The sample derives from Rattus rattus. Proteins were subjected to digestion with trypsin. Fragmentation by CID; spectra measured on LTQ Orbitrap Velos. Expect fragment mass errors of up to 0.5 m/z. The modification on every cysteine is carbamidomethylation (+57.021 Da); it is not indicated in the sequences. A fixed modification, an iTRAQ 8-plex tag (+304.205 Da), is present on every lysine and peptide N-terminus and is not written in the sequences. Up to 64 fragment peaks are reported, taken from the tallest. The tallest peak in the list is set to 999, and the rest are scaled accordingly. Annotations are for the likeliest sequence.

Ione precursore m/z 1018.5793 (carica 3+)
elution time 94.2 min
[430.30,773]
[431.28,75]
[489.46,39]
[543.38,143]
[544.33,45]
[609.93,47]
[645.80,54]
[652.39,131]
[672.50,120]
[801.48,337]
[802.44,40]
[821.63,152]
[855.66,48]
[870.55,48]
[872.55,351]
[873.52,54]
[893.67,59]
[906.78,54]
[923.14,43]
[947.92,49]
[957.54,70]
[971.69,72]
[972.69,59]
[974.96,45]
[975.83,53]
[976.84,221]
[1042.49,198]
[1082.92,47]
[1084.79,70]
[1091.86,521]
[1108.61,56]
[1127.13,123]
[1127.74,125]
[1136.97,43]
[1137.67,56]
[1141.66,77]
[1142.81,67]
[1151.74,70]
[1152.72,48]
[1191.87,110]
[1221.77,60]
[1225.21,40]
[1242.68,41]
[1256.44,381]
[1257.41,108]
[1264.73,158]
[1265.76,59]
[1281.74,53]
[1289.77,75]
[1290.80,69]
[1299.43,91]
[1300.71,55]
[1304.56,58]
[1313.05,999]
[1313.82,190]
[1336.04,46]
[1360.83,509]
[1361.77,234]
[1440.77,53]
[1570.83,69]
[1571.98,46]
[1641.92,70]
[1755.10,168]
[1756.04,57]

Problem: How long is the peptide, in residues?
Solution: 27 residues.

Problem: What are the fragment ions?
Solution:
| m/z | ion |
|---|---|
| 430.30 | y4 |
| 543.38 | y5 |
| 672.50 | y6 |
| 801.48 | y7 |
| 872.55 | y8 |
| 971.69 | y9 |
| 1084.79 | y10 |
| 1141.66 | y11 |
| 1242.68 | y12 |
| 489.46 | b2 |
| 652.39 | b3 |
| 1289.77 | b9 |
| 1360.83 | b10 |
| 1570.83 | b12 |
| 1641.92 | b13 |
| 821.63 | b13++ |
| 1755.10 | b14 |
| 906.78 | b15++ |
| 1042.49 | b18++ |
| 1091.86 | b19++ |
| 1127.13 | b20++ |
| 1191.87 | b21++ |
| 1256.44 | b22++ |
| 1313.05 | b23++ |
| 1281.74 | y13-H2O |
| 976.84 | b17-H2O++ |
| 431.28 | y4 iso1 |
| 544.33 | y5 iso1 |
| 802.44 | y7 iso1 |
| 873.52 | y8 iso1 |
| 1142.81 | y11 iso1 |
| 1290.80 | b9 iso1 |
| 1361.77 | b10 iso1 |
| 1571.98 | b12 iso1 |
| 1756.04 | b14 iso1 |

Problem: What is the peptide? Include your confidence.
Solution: ALYPLLNEAAPLALGTGLVAEELPASR [almost certain]

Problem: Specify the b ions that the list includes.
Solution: b2, b3, b9, b10, b12, b13, b14, b15, b18, b19, b20, b21, b22 and b23.

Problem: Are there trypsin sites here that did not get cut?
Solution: Zero.